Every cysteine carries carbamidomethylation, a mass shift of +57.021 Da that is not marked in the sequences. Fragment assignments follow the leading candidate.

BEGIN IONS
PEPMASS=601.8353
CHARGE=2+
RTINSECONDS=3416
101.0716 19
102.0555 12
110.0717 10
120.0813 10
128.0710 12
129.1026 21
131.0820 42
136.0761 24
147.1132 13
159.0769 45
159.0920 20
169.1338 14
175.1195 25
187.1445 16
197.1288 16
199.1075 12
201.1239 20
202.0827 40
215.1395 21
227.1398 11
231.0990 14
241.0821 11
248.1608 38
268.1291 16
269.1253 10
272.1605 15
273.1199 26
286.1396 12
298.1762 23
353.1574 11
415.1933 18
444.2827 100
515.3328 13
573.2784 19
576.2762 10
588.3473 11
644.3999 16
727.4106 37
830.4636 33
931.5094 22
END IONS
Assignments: 444.2827 (y4), 159.0769 (b2), 131.0820 (a2), 248.1608 (y2), 830.4636 (y8), 298.1762 (int(SLP)), 931.5094 (y9), 129.1026 (y1-H2O), 644.3999 (y6), 272.1605 (b3), 147.1132 (y1), 102.0555 (imm E)
Sequences that fit:
#1 SALTGESLPVTK (near certain, 99%)
Modifications: none | Chemical formula: C52H91N13O19 | Precursor error: +0.5 ppm | Intensity explained: 44% | Cleavages seen: 7 of 11 | Specificity: one end was not made by the enzyme

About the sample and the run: organism=Arabidopsis thaliana. Recorded for this sample: genotype: FER-GFP transgenic; treatment: FER-GFP pull-down. Protease: trypsin. Instrument and fragmentation method: Q Exactive Plus, HCD.